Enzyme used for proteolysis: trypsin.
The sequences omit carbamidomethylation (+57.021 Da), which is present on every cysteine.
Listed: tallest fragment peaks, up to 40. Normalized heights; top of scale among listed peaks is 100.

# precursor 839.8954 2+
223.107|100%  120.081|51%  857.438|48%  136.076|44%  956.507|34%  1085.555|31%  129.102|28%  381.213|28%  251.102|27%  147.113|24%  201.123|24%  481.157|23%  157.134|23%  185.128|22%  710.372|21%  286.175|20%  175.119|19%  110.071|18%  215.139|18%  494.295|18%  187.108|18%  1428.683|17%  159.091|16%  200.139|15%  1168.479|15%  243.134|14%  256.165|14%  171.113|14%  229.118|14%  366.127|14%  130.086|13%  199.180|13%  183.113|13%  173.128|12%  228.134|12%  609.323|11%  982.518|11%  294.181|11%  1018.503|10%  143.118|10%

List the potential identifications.
* SYDDLEVFTDISFK	near certain

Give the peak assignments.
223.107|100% [a2]  120.081|51% [imm. F]  857.438|48% [y7]  136.076|44% [imm. Y]  956.507|34% [y8]  1085.555|31% [y9]  129.102|28% [y1-H2O]  381.213|28% [y3]  251.102|27% [b2]  147.113|24% [y1]  201.123|24% [IS internal]  481.157|23% [b4]  157.134|23% [?]  185.128|22% [?]  710.372|21% [y6]  286.175|20% [?]  175.119|19% [?]  110.071|18% [?]  215.139|18% [LE-CO internal]  494.295|18% [y4]  187.108|18% [?]  1428.683|17% [y12]  159.091|16% [?]  200.139|15% [?]  1168.479|15% [?]  243.134|14% [LE internal]  256.165|14% [?]  171.113|14% [?]  229.118|14% [DL internal]  366.127|14% [b3]  130.086|13% [y1-NH3]  199.180|13% [?]  183.113|13% [IS-H2O internal]  173.128|12% [IS-CO internal]  228.134|12% [?]  609.323|11% [y5]  982.518|11% [?]  294.181|11% [y2]  1018.503|10% [?]  143.118|10% [?]

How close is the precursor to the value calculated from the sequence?
m/z calculated: 839.8960. Resulting error: -0.7 ppm.

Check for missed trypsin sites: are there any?
No missed cleavages.